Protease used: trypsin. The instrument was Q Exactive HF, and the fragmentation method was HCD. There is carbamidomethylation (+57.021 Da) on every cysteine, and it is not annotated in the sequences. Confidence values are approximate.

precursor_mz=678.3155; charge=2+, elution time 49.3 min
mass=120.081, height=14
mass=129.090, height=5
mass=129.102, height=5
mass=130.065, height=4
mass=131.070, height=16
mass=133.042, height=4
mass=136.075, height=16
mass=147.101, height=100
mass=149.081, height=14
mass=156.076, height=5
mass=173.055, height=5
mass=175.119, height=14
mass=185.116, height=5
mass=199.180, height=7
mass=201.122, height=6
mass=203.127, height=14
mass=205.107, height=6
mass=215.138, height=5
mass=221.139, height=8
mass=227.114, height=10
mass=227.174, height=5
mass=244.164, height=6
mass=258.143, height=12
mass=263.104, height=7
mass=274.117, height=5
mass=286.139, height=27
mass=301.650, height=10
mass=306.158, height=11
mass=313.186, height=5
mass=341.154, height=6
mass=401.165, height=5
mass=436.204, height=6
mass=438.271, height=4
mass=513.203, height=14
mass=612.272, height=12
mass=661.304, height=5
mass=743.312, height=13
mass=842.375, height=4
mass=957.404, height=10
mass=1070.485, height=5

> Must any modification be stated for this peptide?
The answer is no.

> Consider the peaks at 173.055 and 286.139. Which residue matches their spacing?
They sit 113.084 apart, and that matches leucine or isoleucine (L/I) (residue mass 113.084).

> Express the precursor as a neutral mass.
Neutral mass: 1354.616 Da; formula: (m/z − 1.00728) × 2.

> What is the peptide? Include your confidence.
DGLLDVMVGDNHA, 0.99

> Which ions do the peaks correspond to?
b2 = 173.06, y2 = 227.11, a3 = 258.14, b3 = 286.14, y3 = 341.15, y5 = 513.20, y6 = 612.27, y7 = 743.31, y8 = 842.38, y9 = 957.40, y10 = 1070.49

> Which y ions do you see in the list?
y2, y3, y5, y6, y7, y8, y9 and y10.